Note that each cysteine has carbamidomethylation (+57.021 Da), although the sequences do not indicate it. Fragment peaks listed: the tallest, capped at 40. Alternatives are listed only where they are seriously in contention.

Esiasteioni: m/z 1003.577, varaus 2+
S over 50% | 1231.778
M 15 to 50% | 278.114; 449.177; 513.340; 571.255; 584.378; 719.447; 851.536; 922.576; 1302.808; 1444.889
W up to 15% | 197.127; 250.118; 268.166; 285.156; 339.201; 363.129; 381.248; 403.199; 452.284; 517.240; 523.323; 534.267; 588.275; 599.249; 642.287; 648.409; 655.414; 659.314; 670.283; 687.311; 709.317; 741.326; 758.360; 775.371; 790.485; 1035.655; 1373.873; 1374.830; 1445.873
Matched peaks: 197.127: PV internal, 250.118: a2, 268.166: APV internal, 278.114: b2, 285.156: NGI internal, 339.201: AAPV internal, 381.248: APVI internal, 449.177: b4, 513.340: y5, 584.378: y6, 655.414: y7, 687.311: b7-NH3, 775.371: b8, 851.536: y9, 922.576: y10, 1035.655: y11, 1231.778: y13, 1302.808: y14, 1444.889: y16
Shortlist:
1) NYNGIAAAPVIAPVAAPVVAK [0.99]
Theoretical neutral mass: 2005.1360 Da; Matched intensity: 65%; Measured neutral mass: 2005.139 Da

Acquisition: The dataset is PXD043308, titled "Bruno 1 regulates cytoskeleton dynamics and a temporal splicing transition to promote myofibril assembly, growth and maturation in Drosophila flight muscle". The sample derives from Drosophila melanogaster. Recorded for this sample: material: flight muscle. The proteins underwent trypsin digestion. Instrument: Q Exactive HF; fragmentation: HCD.